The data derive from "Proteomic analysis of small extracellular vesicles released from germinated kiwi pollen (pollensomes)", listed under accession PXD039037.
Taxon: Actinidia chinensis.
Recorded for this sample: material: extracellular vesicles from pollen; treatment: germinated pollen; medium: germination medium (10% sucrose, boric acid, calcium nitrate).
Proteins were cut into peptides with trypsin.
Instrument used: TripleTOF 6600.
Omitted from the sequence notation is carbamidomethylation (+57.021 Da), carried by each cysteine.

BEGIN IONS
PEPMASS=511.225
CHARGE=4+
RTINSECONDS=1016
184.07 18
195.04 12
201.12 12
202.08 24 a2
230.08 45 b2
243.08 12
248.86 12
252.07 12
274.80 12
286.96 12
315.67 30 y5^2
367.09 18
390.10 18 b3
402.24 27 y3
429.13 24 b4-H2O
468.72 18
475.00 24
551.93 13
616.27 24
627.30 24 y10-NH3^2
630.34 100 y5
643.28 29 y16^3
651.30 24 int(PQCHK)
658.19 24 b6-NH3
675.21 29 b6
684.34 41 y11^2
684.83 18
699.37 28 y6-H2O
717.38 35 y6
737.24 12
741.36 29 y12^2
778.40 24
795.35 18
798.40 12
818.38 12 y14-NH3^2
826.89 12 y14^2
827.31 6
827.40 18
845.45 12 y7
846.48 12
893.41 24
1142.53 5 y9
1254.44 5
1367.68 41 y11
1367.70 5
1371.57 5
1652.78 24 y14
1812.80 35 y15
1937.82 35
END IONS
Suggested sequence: NDCGNNPQCHKSPMNLR
Match confidence: 99%
Mods: only the fixed ones; Calculated monoisotopic mass: 2040.8676 Da; Cleavages seen: 10 of 16; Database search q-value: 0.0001; Measured neutral mass: 2040.871 Da; Order taken from the database: G4-N5, P7-Q8, C9-H10, P13-M14, N15-R17